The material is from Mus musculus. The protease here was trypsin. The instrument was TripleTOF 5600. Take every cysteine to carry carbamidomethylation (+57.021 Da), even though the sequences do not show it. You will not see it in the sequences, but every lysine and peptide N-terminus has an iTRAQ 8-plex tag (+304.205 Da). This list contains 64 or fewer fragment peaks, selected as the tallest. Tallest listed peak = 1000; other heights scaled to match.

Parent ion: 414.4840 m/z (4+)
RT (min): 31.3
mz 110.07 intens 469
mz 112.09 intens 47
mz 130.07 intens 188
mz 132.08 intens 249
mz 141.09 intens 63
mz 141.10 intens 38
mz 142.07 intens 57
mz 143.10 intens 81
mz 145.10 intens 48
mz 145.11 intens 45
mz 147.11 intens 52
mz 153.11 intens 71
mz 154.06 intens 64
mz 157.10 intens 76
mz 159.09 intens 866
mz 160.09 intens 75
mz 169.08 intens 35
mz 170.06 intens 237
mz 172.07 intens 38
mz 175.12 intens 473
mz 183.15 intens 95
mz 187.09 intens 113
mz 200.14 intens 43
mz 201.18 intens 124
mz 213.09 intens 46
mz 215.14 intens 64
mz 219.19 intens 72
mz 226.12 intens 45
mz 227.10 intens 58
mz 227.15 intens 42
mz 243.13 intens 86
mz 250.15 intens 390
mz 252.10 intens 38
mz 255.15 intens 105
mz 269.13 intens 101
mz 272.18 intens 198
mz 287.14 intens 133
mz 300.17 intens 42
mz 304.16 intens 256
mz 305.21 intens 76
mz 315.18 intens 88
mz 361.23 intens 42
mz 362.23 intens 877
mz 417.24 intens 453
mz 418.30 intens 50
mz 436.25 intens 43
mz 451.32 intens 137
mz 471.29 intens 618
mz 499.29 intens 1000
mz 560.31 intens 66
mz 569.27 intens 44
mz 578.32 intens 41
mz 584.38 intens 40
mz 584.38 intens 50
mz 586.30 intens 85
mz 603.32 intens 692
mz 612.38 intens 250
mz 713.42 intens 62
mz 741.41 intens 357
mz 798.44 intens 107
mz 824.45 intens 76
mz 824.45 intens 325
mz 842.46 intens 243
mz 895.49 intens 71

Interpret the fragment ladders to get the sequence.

The neutral mass of the precursor (m/z 414.4840, 4+) is 1653.907 Da.

From a start of water plus a proton (19.018), the y ions read from the C-terminal end:
y1 175.12: +156.10 = R
y2 304.16: +129.04 = E
y3 417.24: +113.08 = L/I
y4 603.32: +186.08 = W
Difference between MH+ and the last y ion: 1051.59 = a gap (residues unknown)

b ions read from the N-terminal end; the starting point is a proton (1.007):
b1 362.23: +361.22 = G with the terminal +304.21
b2 499.29: +137.06 = H
b3 612.38: +113.09 = L/I
b4 741.41: +129.03 = E
b5 842.46: +101.05 = T

Between the cleavages of b 842.46 and y 603.32, by the precursor mass: 210.14 = a gap that may be L/I + P (this step gives no order)

Putting the steps together: GHLET[gap 210.14]WLER. This is not a full sequence. Mass does not tell L from I, so L stands for either.

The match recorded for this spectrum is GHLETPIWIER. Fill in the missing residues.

The gap of 210.14 is PI, calculated 210.137.
The peptide's calculated mass is 1653.915 Da.

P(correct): 99%
Ion assignments:
110.07 imm(H)
112.09 imm(R-NH3)
159.09 imm(W)
175.12 y1
215.14 int(LE-CO)
243.13 int(LE)
250.15 b2++
272.18 int(IW-CO)
287.14 y2-NH3
300.17 int(IW)
304.16 y2
305.21 whole tag
362.23 b1
417.24 y3
471.29 a2
499.29 b2
584.38 a3
586.30 y4-NH3
603.32 y4
612.38 b3
713.42 a4
741.41 b4
824.45 b5-H2O
842.46 b5